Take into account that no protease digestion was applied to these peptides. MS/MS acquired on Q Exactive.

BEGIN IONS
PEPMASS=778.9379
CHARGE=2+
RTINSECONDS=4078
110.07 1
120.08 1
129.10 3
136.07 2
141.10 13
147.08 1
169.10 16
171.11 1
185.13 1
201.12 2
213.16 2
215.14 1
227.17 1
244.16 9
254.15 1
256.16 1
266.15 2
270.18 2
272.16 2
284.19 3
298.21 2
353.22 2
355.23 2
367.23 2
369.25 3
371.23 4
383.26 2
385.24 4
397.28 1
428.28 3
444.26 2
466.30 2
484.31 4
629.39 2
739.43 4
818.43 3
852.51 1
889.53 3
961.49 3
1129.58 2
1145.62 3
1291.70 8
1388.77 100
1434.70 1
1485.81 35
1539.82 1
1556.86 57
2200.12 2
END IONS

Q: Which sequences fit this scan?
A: APPPVNEIPVDIAPK
P(correct): 99%

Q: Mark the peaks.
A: y1-H2O 129.10, a2 141.10, b2 169.10, int. IA 185.13, y2 244.16, b3 266.15, y4 428.28, y7 739.43, b8 818.43, y8 852.51, b11 1129.58, y12 1291.70, y13 1388.77, y14 1485.81, precursor 1556.86

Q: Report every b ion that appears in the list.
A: b2, b3, b8 and b11.

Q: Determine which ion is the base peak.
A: m/z 1388.77 is labelled y13, which refers to the last 13 residues (PPVNEIPVDIAPK), charge 1+.